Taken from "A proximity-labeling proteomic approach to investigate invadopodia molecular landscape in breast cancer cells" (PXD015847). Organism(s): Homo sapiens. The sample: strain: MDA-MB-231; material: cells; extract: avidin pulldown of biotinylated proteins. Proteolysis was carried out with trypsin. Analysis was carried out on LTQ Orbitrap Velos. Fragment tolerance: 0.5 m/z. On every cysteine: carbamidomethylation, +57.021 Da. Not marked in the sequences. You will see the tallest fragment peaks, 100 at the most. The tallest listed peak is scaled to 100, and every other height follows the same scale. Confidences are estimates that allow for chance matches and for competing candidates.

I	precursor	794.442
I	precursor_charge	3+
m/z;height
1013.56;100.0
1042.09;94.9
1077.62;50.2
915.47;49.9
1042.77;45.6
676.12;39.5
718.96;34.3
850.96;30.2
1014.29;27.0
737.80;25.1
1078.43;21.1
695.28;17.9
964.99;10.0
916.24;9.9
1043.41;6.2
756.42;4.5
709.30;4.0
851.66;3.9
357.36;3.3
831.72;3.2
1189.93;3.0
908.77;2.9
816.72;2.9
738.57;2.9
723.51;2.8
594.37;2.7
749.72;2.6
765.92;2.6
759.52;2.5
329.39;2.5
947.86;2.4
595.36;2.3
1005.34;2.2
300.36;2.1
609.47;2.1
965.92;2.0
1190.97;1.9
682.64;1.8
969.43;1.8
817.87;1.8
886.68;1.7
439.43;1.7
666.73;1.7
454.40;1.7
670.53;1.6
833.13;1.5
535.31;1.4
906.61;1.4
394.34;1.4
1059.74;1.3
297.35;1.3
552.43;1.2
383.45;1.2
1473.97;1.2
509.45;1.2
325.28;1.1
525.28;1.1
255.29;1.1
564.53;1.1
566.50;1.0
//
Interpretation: NLAGPVEIIGN[+0.9840]IMEISNLLNKK
Probability: 25%
Other possibilities: NLAGPVEIIGNIMEISN[+0.9840]LLNKK (prob. 25%); NLAGPVEIIGNIMEISNLLN[+0.9840]KK (prob. 25%)
Observed mass: 2380.304 Da
Ion assignments for the leading candidate: 816.72 [y(7)], 1189.93 [y(10)], 737.80 [y(13)++], 850.96 [y(15)++], 915.47 [y(16)++], 1013.56 [y(18)++], 1042.09 [y(19)++], 695.28 [y(19)+++], 1077.62 [y(20)++], 718.96 [y(20)+++], 947.86 [b(10)-NH3], 964.99 [b(10) or y(17)++], 817.87 [y(7) M+1], 1190.97 [y(10) M+1]